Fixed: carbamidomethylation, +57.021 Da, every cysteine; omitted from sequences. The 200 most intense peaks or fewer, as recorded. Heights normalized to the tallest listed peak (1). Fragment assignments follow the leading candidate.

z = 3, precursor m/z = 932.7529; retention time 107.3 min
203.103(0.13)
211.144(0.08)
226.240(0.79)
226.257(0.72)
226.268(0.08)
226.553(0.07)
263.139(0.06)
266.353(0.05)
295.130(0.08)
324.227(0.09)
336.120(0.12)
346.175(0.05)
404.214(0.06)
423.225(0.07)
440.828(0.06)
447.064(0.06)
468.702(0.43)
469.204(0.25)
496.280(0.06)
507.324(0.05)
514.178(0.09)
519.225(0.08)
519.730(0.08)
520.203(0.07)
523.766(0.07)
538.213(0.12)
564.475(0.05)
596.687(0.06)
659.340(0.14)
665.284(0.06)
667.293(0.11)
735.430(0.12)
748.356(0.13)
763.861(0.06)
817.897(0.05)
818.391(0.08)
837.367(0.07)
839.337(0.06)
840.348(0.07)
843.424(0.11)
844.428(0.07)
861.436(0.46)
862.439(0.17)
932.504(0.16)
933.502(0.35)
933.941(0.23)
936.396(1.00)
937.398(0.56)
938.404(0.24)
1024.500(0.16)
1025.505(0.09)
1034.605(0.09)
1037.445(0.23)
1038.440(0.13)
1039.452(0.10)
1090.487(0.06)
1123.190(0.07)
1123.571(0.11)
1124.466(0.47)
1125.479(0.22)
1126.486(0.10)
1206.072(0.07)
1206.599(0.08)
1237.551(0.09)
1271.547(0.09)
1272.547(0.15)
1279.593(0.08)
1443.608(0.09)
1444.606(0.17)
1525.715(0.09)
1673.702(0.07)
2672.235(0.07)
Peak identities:
- b2, 203.103
- int PL, 211.144
- int YV, 263.139
- int PLI, 324.227
- int YGD, 336.120
- y3, 423.225
- y8++, 468.702
- y8++ 13C, 469.204
- int PGDED, 514.178
- y9++, 519.225
- y9++ 13C, 519.730
- b5-H2O, 520.203
- b5, 538.213
- y5, 667.293
- b7, 748.356
- y7, 839.337
- b8-H2O, 843.424
- b8-H2O 13C, 844.428
- b8, 861.436
- b8 13C, 862.439
- y8, 936.396
- y8 13C, 937.398
- y8 13C2, 938.404
- b9, 1024.500
- b9 13C, 1025.505
- y9, 1037.445
- y9 13C, 1038.440
- y9 13C2, 1039.452
- b10, 1123.571
- y10, 1124.466
- y10 13C, 1125.479
- y10 13C2, 1126.486
- b11-H2O, 1206.599
- y11, 1271.547
- b14, 1525.715
Peptide: TTYGDPLIYVTEN[Deamidated]GFSTPGDEDFEK
Chance of being right: 0.95
Modifications: deamidation on N13; Molecular formula: C125H178N26O47; Monoisotopic mass: 2795.2338 Da; Explained intensity: 58%; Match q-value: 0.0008; Observed mass: 2795.237 Da

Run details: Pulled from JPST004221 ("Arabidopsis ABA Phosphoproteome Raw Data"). The origin of the sample is Arabidopsis thaliana. The sample was digested using trypsin. Instrument and fragmentation method: Q Exactive, HCD.